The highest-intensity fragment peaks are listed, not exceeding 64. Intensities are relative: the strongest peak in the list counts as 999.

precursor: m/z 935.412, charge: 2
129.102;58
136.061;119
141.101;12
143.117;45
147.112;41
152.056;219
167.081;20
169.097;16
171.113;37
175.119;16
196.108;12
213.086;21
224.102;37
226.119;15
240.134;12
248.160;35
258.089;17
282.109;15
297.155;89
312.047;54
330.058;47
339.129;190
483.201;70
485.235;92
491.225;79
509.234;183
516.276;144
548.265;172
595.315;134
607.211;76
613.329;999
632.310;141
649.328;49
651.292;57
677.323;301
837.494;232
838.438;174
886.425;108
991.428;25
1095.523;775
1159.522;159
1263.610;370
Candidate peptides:
- GLGS(+79.97)PDPAPC(+57.02)GPAPPGNTK - 99%
Intensity explained: 79%
Protein: B-cell scaffold protein with ankyrin repeats (BANK1, Q8NDB2)
Location: 9-27
Organism: Homo sapiens
Observed mass: 1868.809 Da
Order not shown by the fragments: G1-L2, G3-D6, P7-A8, P9-C10, G11-A13, P15-N17
Explained peaks:
mz,ion
129.102,y1-H2O
141.101,int. PA-CO
143.117,a2
147.112,y1
169.097,int. PA
171.113,b2
213.086,int. PD
226.119,int. GPA
248.160,y2
258.089,int. PC(+57.02)
297.155,b4-H3PO4
483.201,int. PAPC(+57.02)G
491.225,y10-NH3(2+)
509.234,b6-H3PO4
516.276,y5
548.265,y11(2+)
595.315,y6-H2O
607.211,b6
613.329,y6
632.310,y13(2+)
677.323,b8-H3PO4
838.438,y9
886.425,precursor-H3PO4(2+)
991.428,b11-H3PO4
1095.523,y11
1159.522,b13-H3PO4
1263.610,y13

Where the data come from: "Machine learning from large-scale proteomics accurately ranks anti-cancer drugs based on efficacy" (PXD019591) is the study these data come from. Taxonomy: Homo sapiens. Experimental condition: material: cancer cell line. enzyme=trypsin. Which instrument? Q Exactive Plus.